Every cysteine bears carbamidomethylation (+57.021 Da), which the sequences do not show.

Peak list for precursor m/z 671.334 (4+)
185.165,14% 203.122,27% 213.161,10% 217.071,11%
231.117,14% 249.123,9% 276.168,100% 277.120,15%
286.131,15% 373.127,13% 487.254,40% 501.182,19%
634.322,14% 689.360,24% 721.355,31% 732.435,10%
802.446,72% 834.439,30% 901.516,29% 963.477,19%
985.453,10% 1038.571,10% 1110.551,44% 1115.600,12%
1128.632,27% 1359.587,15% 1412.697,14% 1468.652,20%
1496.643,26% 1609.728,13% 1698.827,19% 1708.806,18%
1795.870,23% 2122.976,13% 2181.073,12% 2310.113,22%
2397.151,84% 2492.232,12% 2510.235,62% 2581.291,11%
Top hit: TALSETGRPLEDVCDHVLNALDTR - 90%
Modified residues: only the fixed ones | Chemical formula: C111H184N34O41S | Matched intensity: 52% | Bonds covered: 11 of 23 | Protein: Stage II sporulation protein E (SpoIIE) (SRIMR7_14060, A0ABY3YYZ9) | Protein positions: 786-809 | Protein's organism: Streptomyces rimosus | Residues whose order the peaks leave open: T6-D12, V13-D15, N19-D22, T23-R24
What each peak is: 276.168 = y2 +TR, 689.360 = y6, 802.446 = y7 +L, 901.516 = y8 +V, 1038.571 = y9 +H, 1412.697 = y12 +VCD, 2181.073 = y19, 2310.113 = y20 +E, 2397.151 = y21 +S, 2510.235 = y22 +L, 2581.291 = y23 +A, 487.254 = y4-NH3, 2492.232 = y22-H2O, 185.165 = internal VL-CO, 213.161 = internal VL

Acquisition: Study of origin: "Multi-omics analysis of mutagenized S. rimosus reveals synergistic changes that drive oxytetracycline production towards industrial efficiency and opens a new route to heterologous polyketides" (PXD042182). Organism(s): Streptomyces rimosus subsp. rimosus. Proteolysis: trypsin. The instrument used was Q Exactive HF. Fragments with a clear isotope pattern were recalculated as singly charged ions.